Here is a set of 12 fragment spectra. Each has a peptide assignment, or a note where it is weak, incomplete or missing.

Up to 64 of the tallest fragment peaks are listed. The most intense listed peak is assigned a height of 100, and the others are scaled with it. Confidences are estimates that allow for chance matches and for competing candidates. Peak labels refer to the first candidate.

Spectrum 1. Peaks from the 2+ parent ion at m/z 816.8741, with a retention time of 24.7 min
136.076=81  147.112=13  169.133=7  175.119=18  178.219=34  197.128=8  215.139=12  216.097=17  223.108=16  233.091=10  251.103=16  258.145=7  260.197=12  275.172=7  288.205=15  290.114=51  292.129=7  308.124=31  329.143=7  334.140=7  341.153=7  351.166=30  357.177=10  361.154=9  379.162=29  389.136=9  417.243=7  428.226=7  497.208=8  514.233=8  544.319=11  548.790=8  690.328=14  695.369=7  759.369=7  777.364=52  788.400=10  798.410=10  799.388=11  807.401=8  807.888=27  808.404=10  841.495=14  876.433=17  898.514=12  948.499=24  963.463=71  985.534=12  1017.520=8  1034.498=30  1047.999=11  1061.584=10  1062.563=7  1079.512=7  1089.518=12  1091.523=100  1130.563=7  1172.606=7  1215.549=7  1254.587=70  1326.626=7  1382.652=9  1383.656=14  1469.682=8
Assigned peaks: 136.076 (immonium Y); 147.112 (y1); 216.097 (int SGA); 223.108 (a2); 233.091 (b2-H2O); 251.103 (b2); 258.145 (int ASV); 260.197 (y2); 290.114 (b3-H2O); 292.129 (int GAY); 308.124 (b3); 351.166 (a4); 361.154 (b4-H2O); 379.162 (b4); 690.328 (y5); 777.364 (y6); 876.433 (y7); 963.463 (y8); 1034.498 (y9); 1091.523 (y10); 1254.587 (y11); 1382.652 (y13); 1383.656 (y13 iso1); 1469.682 (y14)
Suggested sequence: YSGAYGASVSD[Carbamidomethyl]EELK
Chance of being right: 25%
Also possible: YSGAYGASVSDEE[Carbamidomethyl]LK (25%); YSGAYGASVSDE[Carbamidomethyl]ELK (25%); none of these (25%)
Positional isomers that this scan does not fully resolve.

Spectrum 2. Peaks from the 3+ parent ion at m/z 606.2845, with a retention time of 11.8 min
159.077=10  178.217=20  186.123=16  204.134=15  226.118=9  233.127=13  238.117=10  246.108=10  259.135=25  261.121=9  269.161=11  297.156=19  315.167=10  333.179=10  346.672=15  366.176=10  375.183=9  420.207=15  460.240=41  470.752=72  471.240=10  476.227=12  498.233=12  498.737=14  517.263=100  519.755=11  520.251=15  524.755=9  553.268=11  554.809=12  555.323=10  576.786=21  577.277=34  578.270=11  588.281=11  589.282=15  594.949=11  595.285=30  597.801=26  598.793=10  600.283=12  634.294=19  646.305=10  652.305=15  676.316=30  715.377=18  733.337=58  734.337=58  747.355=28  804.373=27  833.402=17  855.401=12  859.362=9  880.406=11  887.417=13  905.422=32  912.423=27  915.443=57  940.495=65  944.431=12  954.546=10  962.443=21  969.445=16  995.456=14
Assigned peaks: 159.077 (int GT); 186.123 (y1-H2O); 204.134 (y1); 259.135 (y4++); 315.167 (y2-H2O); 333.179 (y2); 346.672 (b6++); 420.207 (y3); 476.227 (b4-H2O); 498.233 (b9-H2O++); 498.737 (b9-H2O++ iso1); 517.263 (y4); 577.277 (b5-H2O); 595.285 (b5); 600.283 (prec-H2O+++); 646.305 (y5); 733.337 (y6); 804.373 (y7); 855.401 (b7); 887.417 (y8-H2O); 905.422 (y8); 912.423 (b8); 944.431 (y9-H2O); 962.443 (y9); 995.456 (b9-H2O)
Suggested sequence: ELHNTPYGTASEPSEK[Carbamidomethyl]
Chance of being right: 70%
Also possible: ELHNTPYGTASEPSE[Carbamidomethyl]K (5%); none of these (25%)
Positional isomers that this scan does not fully resolve.

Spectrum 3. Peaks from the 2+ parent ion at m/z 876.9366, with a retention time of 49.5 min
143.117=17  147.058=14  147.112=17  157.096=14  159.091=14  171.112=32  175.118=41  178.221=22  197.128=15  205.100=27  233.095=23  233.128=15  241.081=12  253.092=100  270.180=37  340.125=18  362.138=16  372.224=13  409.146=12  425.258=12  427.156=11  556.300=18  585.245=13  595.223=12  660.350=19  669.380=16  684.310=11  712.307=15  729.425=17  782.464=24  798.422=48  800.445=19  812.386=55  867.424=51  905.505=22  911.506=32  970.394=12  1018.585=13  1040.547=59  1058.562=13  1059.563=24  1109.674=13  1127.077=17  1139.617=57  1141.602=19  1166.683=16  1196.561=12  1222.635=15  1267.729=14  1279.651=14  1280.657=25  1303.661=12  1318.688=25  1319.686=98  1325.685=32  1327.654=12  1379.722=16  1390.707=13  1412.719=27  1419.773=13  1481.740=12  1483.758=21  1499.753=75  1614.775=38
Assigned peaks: 159.091 (immonium W); 175.118 (y1); 253.092 (b2); 340.125 (b3); 409.146 (b4-H2O); 425.258 (y3); 427.156 (b4); 556.300 (y4); 595.223 (b5-H2O); 669.380 (y5); 684.310 (a6); 712.307 (b6); 782.464 (y6); 867.424 (prec-H2O++); 911.506 (y7); 970.394 (b8); 1040.547 (y8); 1139.617 (y9); 1196.561 (b10); 1325.685 (y10); 1412.719 (y11); 1481.740 (y12-H2O); 1499.753 (y12); 1614.775 (y13)
Suggested sequence: HDSSWVEELLMLHR isolated at M+1
Chance of being right: 99%
Calculated monoisotopic mass: 1750.8461 Da
Intensity explained: 45%

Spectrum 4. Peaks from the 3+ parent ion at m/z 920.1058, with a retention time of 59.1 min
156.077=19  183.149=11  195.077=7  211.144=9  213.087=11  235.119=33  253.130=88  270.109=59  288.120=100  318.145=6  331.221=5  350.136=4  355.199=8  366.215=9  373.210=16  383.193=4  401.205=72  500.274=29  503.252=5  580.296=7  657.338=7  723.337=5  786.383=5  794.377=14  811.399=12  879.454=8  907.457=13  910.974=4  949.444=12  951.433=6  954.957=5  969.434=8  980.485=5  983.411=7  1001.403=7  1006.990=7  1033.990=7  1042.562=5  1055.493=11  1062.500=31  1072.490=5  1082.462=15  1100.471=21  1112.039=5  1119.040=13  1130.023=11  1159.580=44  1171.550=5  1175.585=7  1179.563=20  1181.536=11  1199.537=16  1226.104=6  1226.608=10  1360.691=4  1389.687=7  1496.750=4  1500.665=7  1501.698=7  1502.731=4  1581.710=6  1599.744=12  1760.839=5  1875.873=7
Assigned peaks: -
Suggested sequence: unassigned

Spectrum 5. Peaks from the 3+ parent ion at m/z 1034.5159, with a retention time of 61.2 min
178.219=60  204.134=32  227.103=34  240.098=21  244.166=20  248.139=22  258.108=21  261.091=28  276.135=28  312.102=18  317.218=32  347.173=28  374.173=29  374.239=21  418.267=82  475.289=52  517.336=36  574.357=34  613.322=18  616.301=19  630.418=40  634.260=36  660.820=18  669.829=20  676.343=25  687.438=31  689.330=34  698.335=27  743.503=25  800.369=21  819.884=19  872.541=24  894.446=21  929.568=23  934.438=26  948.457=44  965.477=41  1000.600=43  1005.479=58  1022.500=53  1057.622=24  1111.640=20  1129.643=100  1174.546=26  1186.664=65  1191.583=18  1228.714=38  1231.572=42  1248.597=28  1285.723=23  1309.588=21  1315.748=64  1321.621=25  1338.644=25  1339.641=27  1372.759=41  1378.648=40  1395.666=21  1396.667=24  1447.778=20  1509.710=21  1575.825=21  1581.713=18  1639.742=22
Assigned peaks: 240.098 (int EQ-H2O); 248.139 (a2); 258.108 (int EQ); 261.091 (int ME); 276.135 (b2); 317.218 (y3); 347.173 (b3); 418.267 (y4); 517.336 (y5); 630.418 (y6); 689.330 (b12-H2O++); 698.335 (b12++); 743.503 (y7); 872.541 (y8); 894.446 (b8); 948.457 (b9-NH3); 965.477 (b9); 1000.600 (y9); 1111.640 (y10-H2O); 1129.643 (y10); 1228.714 (y11); 1231.572 (b11-NH3); 1248.597 (b11); 1315.748 (y12); 1378.648 (b12-NH3); 1395.666 (b12); 1396.667 (b12 iso1); 1575.825 (y14)
Suggested sequence: QFAPIHAEAPE[Carbamidomethyl]FMEMSVEQEILVTGIK
Chance of being right: 25%
Also possible: QFAPIH[Carbamidomethyl]AEAPEFMEMSVEQEILVTGIK (15%); QFAPIHAEAPEFM[Carbamidomethyl]EMSVEQEILVTGIK (15%); QFAPIHAE[Carbamidomethyl]APEFMEMSVEQEILVTGIK (10%); none of these (35%)
Positional isomers that this scan does not fully resolve.

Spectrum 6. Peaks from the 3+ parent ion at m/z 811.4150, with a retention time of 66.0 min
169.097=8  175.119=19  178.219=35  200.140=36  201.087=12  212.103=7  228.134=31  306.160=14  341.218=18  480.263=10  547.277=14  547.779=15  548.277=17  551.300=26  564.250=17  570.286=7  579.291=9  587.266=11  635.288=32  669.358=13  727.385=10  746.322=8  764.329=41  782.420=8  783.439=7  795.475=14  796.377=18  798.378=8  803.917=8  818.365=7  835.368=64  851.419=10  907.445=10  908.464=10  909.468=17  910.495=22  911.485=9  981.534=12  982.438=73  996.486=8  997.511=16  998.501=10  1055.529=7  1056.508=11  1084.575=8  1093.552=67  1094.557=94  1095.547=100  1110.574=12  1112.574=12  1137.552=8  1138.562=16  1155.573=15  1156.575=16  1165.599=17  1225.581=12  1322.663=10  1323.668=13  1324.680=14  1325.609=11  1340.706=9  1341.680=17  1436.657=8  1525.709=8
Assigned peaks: 169.097 (b2); 175.119 (y1); 547.277 (y10++); 547.779 (y10++ iso1); 548.277 (y5-NH3); 551.300 (b5); 796.377 (y7); 907.445 (b9); 909.468 (y8); 996.486 (y9); 1093.552 (y10); 1137.552 (b11-H2O); 1155.573 (b11); 1156.575 (b11 iso1)
Suggested sequence: APPWVPAMGFTLAPSLGC[Propionamide]FVGSR
Chance of being right: 35%
Also possible: none of these (65%)

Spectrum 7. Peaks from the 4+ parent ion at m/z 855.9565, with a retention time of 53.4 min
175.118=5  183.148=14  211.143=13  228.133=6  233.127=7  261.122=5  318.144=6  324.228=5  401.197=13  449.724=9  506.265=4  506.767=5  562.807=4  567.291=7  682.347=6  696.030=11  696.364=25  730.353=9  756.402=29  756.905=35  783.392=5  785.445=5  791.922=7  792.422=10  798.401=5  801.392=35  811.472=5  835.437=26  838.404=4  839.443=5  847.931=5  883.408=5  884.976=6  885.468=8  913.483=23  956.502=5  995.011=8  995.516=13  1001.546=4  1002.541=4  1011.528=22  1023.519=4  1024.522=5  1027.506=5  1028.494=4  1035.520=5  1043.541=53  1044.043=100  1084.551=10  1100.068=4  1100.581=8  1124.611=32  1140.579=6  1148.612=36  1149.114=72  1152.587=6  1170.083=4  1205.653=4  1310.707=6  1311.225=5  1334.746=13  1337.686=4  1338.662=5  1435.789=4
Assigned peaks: 175.118 (y1); 183.148 (int PL-CO); 211.143 (int PL); 233.127 (int PY-CO); 261.122 (int PY); 318.144 (int PYG); 324.228 (int PLL); 401.197 (b8++); 449.724 (b9++); 506.265 (b10++); 506.767 (b10++ iso1); 562.807 (b11++); 567.291 (b6); 696.030 (y20+++); 696.364 (int PLREEA); 730.353 (b7); 756.402 (y14++); 756.905 (y14++ iso1); 791.922 (y15++); 792.422 (y15++ iso1); 801.392 (b8); 835.437 (y16++); 884.976 (y17++); 913.483 (y18++); 995.011 (y19++); 995.516 (y19++ iso1); 1011.528 (b10); 1043.541 (y20++); 1044.043 (y20++ iso1); 1100.068 (y21++); 1124.611 (b11); 1148.612 (y22++); 1149.114 (y22++ iso1); 1334.746 (b13)
Suggested sequence: HTSGALYAPLLPLPYGVSAPGPGYAPLREEAVR isolated at M+1
Chance of being right: 40%
Also possible: none of these (60%)

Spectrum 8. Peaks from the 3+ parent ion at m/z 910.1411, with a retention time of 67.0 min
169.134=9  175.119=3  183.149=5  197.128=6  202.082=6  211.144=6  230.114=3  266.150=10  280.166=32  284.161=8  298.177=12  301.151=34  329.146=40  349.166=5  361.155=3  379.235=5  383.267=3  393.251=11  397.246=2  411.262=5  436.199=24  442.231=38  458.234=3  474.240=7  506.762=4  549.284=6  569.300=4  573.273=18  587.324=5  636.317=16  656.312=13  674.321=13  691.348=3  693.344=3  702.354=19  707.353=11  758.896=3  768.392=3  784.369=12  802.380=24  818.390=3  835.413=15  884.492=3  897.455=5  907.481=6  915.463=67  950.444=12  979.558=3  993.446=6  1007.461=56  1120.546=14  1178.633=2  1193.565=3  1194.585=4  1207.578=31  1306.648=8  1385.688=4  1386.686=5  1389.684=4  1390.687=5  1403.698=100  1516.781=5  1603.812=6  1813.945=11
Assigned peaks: -
Suggested sequence: unassigned

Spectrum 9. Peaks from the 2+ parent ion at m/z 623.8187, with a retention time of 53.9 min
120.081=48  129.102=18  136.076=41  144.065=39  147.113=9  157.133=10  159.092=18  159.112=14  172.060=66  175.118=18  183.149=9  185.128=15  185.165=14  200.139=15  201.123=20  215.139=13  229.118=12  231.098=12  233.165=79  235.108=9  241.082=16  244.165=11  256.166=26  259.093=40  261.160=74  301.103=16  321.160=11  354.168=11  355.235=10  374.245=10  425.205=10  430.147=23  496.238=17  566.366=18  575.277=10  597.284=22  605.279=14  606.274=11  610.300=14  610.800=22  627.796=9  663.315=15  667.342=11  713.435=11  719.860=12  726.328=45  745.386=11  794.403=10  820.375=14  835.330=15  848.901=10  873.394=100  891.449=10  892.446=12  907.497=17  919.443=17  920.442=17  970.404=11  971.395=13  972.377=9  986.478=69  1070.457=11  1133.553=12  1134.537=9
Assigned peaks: 120.081 (immonium F); 175.118 (y1); 233.165 (a2); 261.160 (b2); 374.245 (b3); 496.238 (y3); 597.284 (y4); 726.328 (y5); 873.394 (y6); 986.478 (y7); 1133.553 (y8)
Suggested sequence: LFIFETFC[Propionamide]R
Chance of being right: 75%
Also possible: none of these (25%)

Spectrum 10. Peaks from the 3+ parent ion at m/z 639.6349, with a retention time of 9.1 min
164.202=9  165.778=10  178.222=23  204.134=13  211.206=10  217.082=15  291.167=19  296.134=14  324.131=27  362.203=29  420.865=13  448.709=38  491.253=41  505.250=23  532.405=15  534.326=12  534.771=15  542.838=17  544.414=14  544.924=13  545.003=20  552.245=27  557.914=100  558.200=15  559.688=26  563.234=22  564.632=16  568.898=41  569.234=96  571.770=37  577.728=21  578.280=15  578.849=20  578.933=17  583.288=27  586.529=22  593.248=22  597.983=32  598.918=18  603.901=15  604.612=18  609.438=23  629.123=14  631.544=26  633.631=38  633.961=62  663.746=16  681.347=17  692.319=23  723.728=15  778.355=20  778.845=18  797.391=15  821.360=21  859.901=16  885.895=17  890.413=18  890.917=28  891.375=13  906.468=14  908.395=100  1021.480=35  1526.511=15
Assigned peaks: 204.134 (y2); 291.167 (y3); 296.134 (a2); 324.131 (b2); 362.203 (y4); 448.709 (b7++); 505.250 (b8++); 552.245 (b4); 578.280 (y6); 633.631 (prec-H2O+++); 633.961 (prec-NH3+++); 692.319 (y7); 778.355 (b13++); 797.391 (y15++); 821.360 (y8); 885.895 (b16++); 890.413 (y16++); 890.917 (y16++ iso1); 891.375 (y9-NH3); 908.395 (y9); 1021.480 (y10)
Suggested sequence: HE[Carbamidomethyl]VEKSEISENTDASGK
Chance of being right: 50%
Also possible: H[Carbamidomethyl]EVEKSEISENTDASGK (25%); none of these (25%)
Positional isomers that this scan does not fully resolve.

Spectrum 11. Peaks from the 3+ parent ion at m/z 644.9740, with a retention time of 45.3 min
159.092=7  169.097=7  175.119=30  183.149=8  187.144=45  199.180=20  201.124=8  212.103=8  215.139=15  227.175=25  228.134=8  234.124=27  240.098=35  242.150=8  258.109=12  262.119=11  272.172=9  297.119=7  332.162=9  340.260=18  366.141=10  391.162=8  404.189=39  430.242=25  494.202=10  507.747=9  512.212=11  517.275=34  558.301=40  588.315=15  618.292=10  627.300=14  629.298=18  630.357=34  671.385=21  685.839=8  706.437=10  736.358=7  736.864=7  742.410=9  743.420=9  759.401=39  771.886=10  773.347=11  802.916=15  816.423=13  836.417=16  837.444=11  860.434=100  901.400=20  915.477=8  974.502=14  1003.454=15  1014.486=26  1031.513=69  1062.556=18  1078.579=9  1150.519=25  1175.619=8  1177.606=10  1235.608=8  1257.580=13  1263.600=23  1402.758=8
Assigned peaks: 159.092 (immonium W); 175.119 (y1); 234.124 (a2); 262.119 (b2); 391.162 (b3); 507.747 (y8++); 629.298 (y10++); 685.839 (y11++); 736.358 (y12++); 736.864 (y12++ iso1); 771.886 (y13++); 773.347 (y6); 836.417 (y14++); 901.400 (y7); 1014.486 (y8); 1257.580 (y10)
Suggested sequence: NFEATLGWLQEHAC[Propionamide]SR
Chance of being right: 70%
Also possible: none of these (30%)

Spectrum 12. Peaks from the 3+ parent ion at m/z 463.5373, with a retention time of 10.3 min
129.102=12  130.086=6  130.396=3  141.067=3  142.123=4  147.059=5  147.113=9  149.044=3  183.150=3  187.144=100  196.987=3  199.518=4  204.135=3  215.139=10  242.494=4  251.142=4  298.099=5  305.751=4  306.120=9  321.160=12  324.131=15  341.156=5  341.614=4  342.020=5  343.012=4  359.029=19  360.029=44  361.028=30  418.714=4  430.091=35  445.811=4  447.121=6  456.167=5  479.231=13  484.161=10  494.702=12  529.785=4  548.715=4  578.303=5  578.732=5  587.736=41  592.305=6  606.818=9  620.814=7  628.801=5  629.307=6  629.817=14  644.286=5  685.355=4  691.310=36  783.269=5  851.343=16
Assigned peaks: 129.102 (y1-H2O); 130.086 (y1-NH3); 147.113 (y1); 187.144 (a2); 215.139 (b2); 298.099 (int HC[Carbamidomethyl]); 321.160 (y2); 324.131 (int ADH); 479.231 (y4); 484.161 (int ADHC[Carbamidomethyl]); 494.702 (y8++); 578.732 (y10-H2O++); 587.736 (y10++); 644.286 (y11++); 691.310 (y6); 851.343 (y7)
Suggested sequence: TIADHC[Carbamidomethyl]PDSAC[Propionamide]K
Chance of being right: 75%
Also possible: none of these (25%)

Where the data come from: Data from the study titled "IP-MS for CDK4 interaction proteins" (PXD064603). Taxon: Homo sapiens. Flag immunoprecipitation-mass spectrometry was used to find proteins that interact with CDK4, seeking deubiquitinases that control CDK4 stability. HEK-293T cells were transfected with Flag-tagged CDK4 or an empty Flag vector and the anti-Flag pull-downs were compared. Sample conditions: strain: HEK-293T; material: cells; genotype: Flag empty vector; treatment: anti-Flag immunoprecipitation; time: 48 h after transfection; extract: Flag M2-agarose pull-down, SDS-PAGE. Enzyme used for proteolysis: trypsin. The measurements used Orbitrap Fusion Lumos as the mass spectrometer and HCD for fragmentation.